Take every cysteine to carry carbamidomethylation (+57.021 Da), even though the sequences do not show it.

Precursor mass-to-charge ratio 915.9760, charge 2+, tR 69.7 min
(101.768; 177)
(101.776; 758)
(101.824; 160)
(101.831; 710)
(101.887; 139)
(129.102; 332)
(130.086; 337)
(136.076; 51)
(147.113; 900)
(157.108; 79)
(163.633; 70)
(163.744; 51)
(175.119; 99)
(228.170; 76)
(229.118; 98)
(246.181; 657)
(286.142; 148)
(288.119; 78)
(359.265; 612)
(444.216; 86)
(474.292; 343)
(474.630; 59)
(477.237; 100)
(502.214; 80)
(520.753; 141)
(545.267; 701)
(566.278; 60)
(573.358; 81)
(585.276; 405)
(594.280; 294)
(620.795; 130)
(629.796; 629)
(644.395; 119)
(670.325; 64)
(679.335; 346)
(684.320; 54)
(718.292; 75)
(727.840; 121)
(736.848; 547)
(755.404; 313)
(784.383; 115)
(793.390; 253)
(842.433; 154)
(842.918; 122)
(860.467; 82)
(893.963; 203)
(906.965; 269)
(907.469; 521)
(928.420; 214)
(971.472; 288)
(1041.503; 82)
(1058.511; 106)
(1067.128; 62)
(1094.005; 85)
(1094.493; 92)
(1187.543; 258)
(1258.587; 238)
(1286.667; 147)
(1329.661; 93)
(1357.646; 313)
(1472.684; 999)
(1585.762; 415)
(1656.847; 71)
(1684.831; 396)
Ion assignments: 147.113 y1 | 246.181 y2 | 359.265 y3 | 474.292 y4 | 573.358 y5 | 644.395 y6 | 860.467 y8 | 1286.667 y12 | 444.216 b4 | 545.267 b5 | 755.404 b7 | 842.433 b8 | 971.472 b9 | 1058.511 b10 | 1187.543 b11 | 594.280 b11²⁺ | 1258.587 b12 | 629.796 b12²⁺ | 1357.646 b13 | 679.335 b13²⁺ | 1472.684 b14 | 736.848 b14²⁺ | 1585.762 b15 | 793.390 b15²⁺ | 1684.831 b16 | 842.918 b16²⁺ | 129.102 y1-H2O | 130.086 y1-NH3 | 228.170 y2-H2O | 1656.847 y16-H2O | 477.237 b9-H2O²⁺ | 520.753 b10-H2O²⁺ | 585.276 b11-H2O²⁺ | 620.795 b12-H2O²⁺ | 670.325 b13-H2O²⁺ | 727.840 b14-H2O²⁺ | 784.383 b15-H2O²⁺ | 1329.661 a13 | 906.965 p-H2O²⁺ | 907.469 p-NH3²⁺ | 229.118 internal DL | 288.119 internal ESA
Putative IDs: {"RESATPLSESEAVDLVK": "99%"}
Molecular formula: C77H131N21O30; Precursor mass error: +0.2 ppm; Bonds covered: 12 of 16; Taxon: Marchantia polymorpha

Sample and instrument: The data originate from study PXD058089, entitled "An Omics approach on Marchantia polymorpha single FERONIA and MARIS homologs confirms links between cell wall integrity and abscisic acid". The sample analysed here came from Marchantia polymorpha. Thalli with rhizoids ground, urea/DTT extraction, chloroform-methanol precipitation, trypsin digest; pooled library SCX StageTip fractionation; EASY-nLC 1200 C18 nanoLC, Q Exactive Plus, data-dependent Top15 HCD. Conditions of this sample: run type: fraction series; material: thallus with rhizoids; pooled conditions: Tak-1, Tak-2, Mpfer-1, Mpmri-1; extract: strong cation exchange fractionation; fraction: SCX fraction 6. Proteins were cut into peptides with trypsin. Fragment spectra were generated by HCD and measured on Q Exactive Plus.